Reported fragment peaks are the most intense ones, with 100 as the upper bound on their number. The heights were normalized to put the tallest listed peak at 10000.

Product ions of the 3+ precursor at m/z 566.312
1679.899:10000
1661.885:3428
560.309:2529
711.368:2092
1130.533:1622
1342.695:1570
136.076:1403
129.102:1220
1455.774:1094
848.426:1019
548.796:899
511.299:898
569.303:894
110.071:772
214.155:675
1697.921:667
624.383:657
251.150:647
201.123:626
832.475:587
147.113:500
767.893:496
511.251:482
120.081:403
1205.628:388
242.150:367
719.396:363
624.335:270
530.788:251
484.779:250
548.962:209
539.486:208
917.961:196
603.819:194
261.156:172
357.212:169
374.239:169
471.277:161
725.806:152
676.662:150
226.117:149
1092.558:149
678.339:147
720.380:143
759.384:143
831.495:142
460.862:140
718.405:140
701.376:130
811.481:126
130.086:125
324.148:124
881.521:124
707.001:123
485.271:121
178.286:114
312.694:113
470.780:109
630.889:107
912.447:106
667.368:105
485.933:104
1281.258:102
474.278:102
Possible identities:
* QLLHLMIHSLYSNK (prob. 99%)
Modified residues: none; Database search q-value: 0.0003
Labelled peaks:
- y_1, 147.113
- y_2, 261.156
- y_4, 511.251
- y_5, 624.335
- y_6, 711.368
- y_7, 848.426
- y_9, 1092.558
- y_10, 1205.628
- y_11, 1342.695
- y_12, 1455.774
- y_12+++, 485.933
- b_2, 242.150
- y_1-H2O, 129.102
- y_1-NH3, 130.086
- b_4-H2O, 474.278
- b_6-H2O, 718.405
- b_6-NH3, 719.396
- b_7-H2O, 831.495
- b_7-NH3, 832.475
- b_8-H2O++, 484.779
- b_8-NH3++, 485.271
- a_2, 214.155
- p-H2O+++, 560.309
- H immonium, 110.071
- Y immonium, 136.076

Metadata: Digested with trypsin. Mass spectrometer used: Orbitrap Fusion Lumos. Charge deconvolution was applied to those fragments whose charge was readable.